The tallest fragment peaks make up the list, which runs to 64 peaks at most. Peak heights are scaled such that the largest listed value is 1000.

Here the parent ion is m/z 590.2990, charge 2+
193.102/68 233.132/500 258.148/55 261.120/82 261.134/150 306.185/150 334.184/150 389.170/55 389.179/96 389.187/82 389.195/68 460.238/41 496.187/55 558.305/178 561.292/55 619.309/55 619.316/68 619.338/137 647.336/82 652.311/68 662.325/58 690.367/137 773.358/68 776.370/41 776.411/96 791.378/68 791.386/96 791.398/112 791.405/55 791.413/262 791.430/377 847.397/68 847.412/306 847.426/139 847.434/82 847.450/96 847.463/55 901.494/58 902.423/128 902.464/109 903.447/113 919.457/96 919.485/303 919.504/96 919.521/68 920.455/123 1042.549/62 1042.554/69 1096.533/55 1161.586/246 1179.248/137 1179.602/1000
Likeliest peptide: M[+15.9949]LQTATELEK
Conf.: 0.99
Alternatives: none
Elemental formula: C49H86N12O19S
Bond coverage: 5 of 9
Precursor neutral mass: 1178.583 Da
Stretches of unproven order: M1-L2, E7-K10
Fragment matches:
193.102/68[none] 233.132/500[a2] 258.148/55[y2-H2O] 261.120/82[none] 261.134/150[none] 306.185/150[none] 334.184/150[none] 389.170/55[none] 389.179/96[none] 389.187/82[b3] 389.195/68[none] 460.238/41[y8(2+)] 496.187/55[none] 558.305/178[p-CH4SO(2+)] 561.292/55[none] 619.309/55[none] 619.316/68[none] 619.338/137[y5] 647.336/82[none] 652.311/68[none] 662.325/58[b6] 690.367/137[y6] 773.358/68[b7-H2O] 776.370/41[none] 776.411/96[none] 791.378/68[none] 791.386/96[none] 791.398/112[none] 791.405/55[none] 791.413/262[y7] 791.430/377[none] 847.397/68[none] 847.412/306[none] 847.426/139[none] 847.434/82[none] 847.450/96[none] 847.463/55[none] 901.494/58[none] 902.423/128[none] 902.464/109[y8-NH3] 903.447/113[none] 919.457/96[none] 919.485/303[y8] 919.504/96[none] 919.521/68[none] 920.455/123[none] 1042.549/62[none] 1042.554/69[none] 1096.533/55[none] 1161.586/246[none] 1179.248/137[none] 1179.602/1000[p]

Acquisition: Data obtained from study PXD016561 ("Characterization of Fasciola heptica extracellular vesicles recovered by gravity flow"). Sample: Fasciola hepatica. Extracellular vesicles from 5 h adult worm excretory-secretory culture, concentrated by gravity flow dialysis (1000 kDa) and 0.2 µm filtered; in-solution trypsin digestion, C18 stage tip, nanoLC-ESI-MS/MS on Orbitrap Fusion, Mascot/Scaffold search. The sample was digested using trypsin.